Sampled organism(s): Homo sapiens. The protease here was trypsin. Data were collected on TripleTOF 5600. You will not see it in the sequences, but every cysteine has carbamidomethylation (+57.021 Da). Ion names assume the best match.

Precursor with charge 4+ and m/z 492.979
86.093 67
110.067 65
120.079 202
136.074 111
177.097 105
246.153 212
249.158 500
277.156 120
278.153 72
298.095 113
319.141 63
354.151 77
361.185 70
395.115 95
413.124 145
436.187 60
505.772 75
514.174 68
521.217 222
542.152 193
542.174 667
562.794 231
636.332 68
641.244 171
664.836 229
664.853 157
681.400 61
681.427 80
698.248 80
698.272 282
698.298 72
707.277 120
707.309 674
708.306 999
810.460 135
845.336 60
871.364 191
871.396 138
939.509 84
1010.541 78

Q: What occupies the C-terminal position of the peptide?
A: The residue is lysine (K).

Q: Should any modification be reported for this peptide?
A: No, there is none to report.

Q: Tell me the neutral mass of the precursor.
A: From (m/z − 1.00728) × 4 we get 1967.887 Da.

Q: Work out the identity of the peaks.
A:
  681.400 y6
  810.460 y7
  939.509 y8
  1010.541 y9
  505.772 y9++
  562.794 y10++
  636.332 y11++
  664.836 y12++
  298.095 b2
  413.124 b3
  542.174 b4
  641.244 b5
  698.248 b6
  845.336 b7
  395.115 b3-H2O
  514.174 a4
  319.141 internal GFN
  86.093 Imm-L/I
  120.079 Imm-F

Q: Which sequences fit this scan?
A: HCDEVGFNAEEAHNIVK
Certainty: 0.99
Alternatives: none close